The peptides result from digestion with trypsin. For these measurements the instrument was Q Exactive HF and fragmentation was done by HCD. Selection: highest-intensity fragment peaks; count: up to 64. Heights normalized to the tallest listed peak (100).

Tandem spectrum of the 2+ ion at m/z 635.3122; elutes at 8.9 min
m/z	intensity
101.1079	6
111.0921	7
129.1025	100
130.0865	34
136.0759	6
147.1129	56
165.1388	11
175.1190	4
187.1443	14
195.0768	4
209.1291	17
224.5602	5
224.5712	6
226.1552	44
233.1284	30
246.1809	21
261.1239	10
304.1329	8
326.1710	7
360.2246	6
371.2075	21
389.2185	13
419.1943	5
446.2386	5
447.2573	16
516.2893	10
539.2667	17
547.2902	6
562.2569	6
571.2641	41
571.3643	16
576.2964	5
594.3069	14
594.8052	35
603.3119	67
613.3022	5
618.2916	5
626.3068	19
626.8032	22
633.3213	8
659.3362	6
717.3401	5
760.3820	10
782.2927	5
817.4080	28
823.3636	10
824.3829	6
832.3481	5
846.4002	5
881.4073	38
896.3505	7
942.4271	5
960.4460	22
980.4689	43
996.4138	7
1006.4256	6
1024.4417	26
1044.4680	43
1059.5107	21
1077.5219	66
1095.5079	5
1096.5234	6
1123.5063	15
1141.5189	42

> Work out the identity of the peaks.
- 147.1129: y1 +K
- 246.1809: y2 +V
- 360.2246: y3 +N
- 447.2573: y4 +S
- 576.2964: y5 +E
- 824.3829: y7 +TM[+15.9949]
- 881.4073: y8 +G
- 1044.4680: y9 +Y
- 1141.5189: y10 +P
- 571.2641: y10++
- 226.1552: b2 +KP
- 389.2185: b3 +Y
- 446.2386: b4 +G
- 547.2902: b5 +T
- 823.3636: b7 +M[+15.9949]E
- 1024.4417: b9 +SN
- 1123.5063: b10 +V
- 562.2569: b10++
- 129.1025: y1-H2O
- 130.0865: y1-NH3
- 659.3362: y6-CH4SO
- 760.3820: y7-CH4SO
- 817.4080: y8-CH4SO
- 980.4689: y9-CH4SO
- 1077.5219: y10-CH4SO
- 539.2667: y10-CH4SO++
- 209.1291: b2-NH3
- 371.2075: b3-H2O
- 846.4002: b8-CH4SO
- 960.4460: b9-CH4SO
- 1006.4256: b9-H2O
- 1059.5107: b10-CH4SO
- 101.1079: a1
- 1095.5079: a10
- 603.3119: precursor-CH4SO++
- 626.3068: precursor-H2O++
- 626.8032: precursor-NH3++
- 233.1284: internal PY-CO
- 261.1239: internal PY
- 419.1943: internal PYGT
- 136.0759: imm. Y

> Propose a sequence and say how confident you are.
1. KPYGTM[+15.9949]ESNVK: very high

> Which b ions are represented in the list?
b2, b3, b4, b5, b7, b9 and b10.

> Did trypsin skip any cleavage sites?
The peptide contains none.

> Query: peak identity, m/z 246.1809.
Peak m/z 246.1809 -> y2: the last 2 residues (VK), charge 1+.